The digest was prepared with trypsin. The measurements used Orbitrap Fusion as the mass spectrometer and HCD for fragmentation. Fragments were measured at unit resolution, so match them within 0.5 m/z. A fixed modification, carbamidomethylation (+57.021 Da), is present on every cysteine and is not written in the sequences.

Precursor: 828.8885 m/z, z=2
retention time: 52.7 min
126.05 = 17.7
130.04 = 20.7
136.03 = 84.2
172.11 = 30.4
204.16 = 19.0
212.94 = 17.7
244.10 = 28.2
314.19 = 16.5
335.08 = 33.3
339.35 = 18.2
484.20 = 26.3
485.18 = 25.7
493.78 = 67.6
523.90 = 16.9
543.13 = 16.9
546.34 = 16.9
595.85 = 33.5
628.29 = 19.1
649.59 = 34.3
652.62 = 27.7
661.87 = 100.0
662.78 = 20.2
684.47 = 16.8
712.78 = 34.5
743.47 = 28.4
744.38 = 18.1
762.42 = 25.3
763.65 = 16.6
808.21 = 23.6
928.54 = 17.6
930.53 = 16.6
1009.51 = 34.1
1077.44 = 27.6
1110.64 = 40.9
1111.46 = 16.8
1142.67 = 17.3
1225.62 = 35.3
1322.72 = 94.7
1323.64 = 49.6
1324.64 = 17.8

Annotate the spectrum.
y6 649.59; y7 +I 762.42; y9 +CS 1009.51; y10 +T 1110.64; y11 +D 1225.62; y12 +P 1322.72; y12^2 661.87; y13^2 +Y 743.47; b2 +GN 172.11; b3 +Y 335.08; b7 808.21; y1-17 130.04; immonium Y 136.03; y10+i 1111.46; y12+i 1323.64

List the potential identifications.
GNYPDTCSIQGAFVK
Posterior probability: 99%
Lower-ranked matches: none close

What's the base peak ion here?
The signal at m/z 661.87 corresponds to y12^2, namely the last 12 residues (PDTCSIQGAFVK), charge 2+.

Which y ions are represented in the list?
y6, y7, y9, y10, y11, y12 and y13.